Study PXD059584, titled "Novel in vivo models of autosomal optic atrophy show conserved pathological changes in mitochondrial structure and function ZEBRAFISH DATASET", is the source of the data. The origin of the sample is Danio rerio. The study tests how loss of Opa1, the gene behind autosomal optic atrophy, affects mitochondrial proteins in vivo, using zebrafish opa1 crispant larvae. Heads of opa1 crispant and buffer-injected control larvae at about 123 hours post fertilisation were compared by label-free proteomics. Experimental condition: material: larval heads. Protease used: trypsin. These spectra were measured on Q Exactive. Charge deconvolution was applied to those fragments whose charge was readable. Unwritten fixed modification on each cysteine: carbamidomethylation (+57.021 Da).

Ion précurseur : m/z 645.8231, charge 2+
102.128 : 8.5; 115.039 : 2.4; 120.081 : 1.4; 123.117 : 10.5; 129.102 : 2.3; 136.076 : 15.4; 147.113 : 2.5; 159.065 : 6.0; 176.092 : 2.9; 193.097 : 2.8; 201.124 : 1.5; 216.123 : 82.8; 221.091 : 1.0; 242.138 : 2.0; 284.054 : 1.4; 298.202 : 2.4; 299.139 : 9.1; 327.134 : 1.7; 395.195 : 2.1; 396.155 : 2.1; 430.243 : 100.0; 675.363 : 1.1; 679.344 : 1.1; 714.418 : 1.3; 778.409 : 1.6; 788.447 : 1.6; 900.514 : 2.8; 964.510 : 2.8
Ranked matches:
* YYSVVNAVTM(ox)K (confidence 99%)
Bond coverage: 5 of 10
Source protein: Vitellogenin 3, phosvitinless isoform X1 (vtg3, A0AC58GPD5)
Organism: Danio rerio
Observed mass: 1289.632 Da
Order taken from the database: S3-V4, N6-V8, T9-M10
Marked peaks: [(147.113, "y1"), (395.195, "y3"), (679.344, "y6"), (778.409, "y7"), (964.510, "y9"), (327.134, "b2"), (129.102, "y1-H2O"), (714.418, "y7-CH4SO"), (900.514, "y9-CH4SO"), (396.155, "b3-H2O"), (299.139, "a2"), (201.124, "internal-VT"), (136.076, "imm(Y)")]